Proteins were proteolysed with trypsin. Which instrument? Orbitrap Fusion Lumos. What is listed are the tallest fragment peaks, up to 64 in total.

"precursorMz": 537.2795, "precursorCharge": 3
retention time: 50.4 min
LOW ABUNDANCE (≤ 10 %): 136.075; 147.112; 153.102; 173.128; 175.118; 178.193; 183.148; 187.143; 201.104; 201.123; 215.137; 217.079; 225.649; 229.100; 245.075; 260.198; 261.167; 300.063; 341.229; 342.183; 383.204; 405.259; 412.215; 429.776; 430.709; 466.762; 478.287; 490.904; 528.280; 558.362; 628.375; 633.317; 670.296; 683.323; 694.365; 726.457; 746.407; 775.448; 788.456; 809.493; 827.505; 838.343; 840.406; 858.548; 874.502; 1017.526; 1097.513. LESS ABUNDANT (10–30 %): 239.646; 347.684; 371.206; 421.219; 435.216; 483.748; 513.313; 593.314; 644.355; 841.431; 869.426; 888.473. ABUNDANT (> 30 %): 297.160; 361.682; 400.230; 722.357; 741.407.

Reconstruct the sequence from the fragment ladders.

A precursor at m/z 537.2795 with charge 3+ means a neutral mass of 1608.817 Da.

y ions, from the C-terminus, starting at water plus a proton (19.018):
y1 175.118: +156.100 = R
y3 400.230: +225.112 = a gap consistent with P + Q
y4 513.313: +113.083 = L/I
y5 644.355: +131.042 = M
y6 741.407: +97.052 = P
y7 888.473: +147.066 = F
y8 1017.526: +129.053 = E
Between the last y ion and the whole peptide (MH+): 592.30 = an unassigned stretch

b ions in order from the N-terminus, measured from a proton (1.007):
b ion 341.229: +340.222 = an unassigned stretch
b ion 478.287: +137.058 = H
b ion 593.314: +115.027 = D
b ion 722.357: +129.043 = E
b ion 869.426: +147.069 = F
b ion 1097.513: +228.087 = a gap consistent with M + P, or N + N

Putting the steps together: [340.222 Da]HDEFPML[225.112 Da]R. This is not a full sequence. L = Leu or Ile.

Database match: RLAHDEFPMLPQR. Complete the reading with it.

The gap of 340.222 is RLA, calculated 340.222.
The gap of 225.112 is PQ, calculated 225.111.
The peptide's calculated mass is 1608.819 Da.

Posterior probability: 0.99
Peak assignments: y1 175.118, y3 400.230, y4 513.313, y5 644.355, y6 741.407, y6++ 371.206, y7 888.473, y8 1017.526, b3 341.229, b4 478.287, b4++ 239.646, b5 593.314, b5++ 297.160, b6 722.357, b6++ 361.682, b7 869.426, b7++ 435.216, b8++ 483.748, b9 1097.513, y3-NH3 383.204, a6 694.365, a7 841.431, internal PM-CO 201.104, internal DE-CO 217.079, internal PM 229.100, internal DE 245.075, internal PML 342.183